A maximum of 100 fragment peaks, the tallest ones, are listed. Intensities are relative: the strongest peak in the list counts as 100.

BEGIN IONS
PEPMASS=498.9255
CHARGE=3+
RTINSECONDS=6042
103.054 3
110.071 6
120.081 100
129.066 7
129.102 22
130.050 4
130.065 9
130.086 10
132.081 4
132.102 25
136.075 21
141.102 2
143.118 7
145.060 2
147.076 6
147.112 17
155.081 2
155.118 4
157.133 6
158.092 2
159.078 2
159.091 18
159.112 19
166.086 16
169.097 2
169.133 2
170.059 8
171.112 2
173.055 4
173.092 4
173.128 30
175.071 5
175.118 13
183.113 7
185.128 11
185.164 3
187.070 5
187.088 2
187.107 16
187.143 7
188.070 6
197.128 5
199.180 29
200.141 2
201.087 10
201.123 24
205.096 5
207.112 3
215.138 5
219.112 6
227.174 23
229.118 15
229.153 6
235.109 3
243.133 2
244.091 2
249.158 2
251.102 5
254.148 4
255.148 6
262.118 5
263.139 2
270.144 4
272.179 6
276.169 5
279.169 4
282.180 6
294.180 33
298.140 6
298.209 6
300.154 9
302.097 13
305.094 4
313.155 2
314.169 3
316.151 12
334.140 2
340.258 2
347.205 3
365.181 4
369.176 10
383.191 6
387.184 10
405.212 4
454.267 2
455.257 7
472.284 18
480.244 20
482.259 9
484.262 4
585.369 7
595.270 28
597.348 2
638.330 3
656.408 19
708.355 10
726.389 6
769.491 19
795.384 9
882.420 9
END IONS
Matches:
* LSVEALSSLDGEFK, very high
Formula: C66H107N15O24 | Error: -4.5 ppm | Cleavages seen: 8 of 13 | Taxon: Danio rerio
Assignments: 147.112 y1, 294.180 y2, 480.244 y4, 595.270 y5, 298.140 y5^2, 708.355 y6, 795.384 y7, 882.420 y8, 201.123 b2, 129.102 y1-H2O, 130.086 y1-NH3, 276.169 y2-H2O, 405.212 y3-H2O, 183.113 b2-H2O, 282.180 b3-H2O, 482.259 b5-H2O, 173.128 a2, 300.154 internal-VEA, 302.097 internal-DGE, 314.169 internal-EAL, 316.151 internal-SVE, 334.140 internal-GEF, 387.184 internal-SVEA, 120.081 F immonium

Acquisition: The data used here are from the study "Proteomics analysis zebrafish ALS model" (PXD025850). The biological material was derived from Danio rerio. Sample details: material: whole larvae; time: 6 days post fertilization. Digested with trypsin. The peptides were measured on Q Exactive.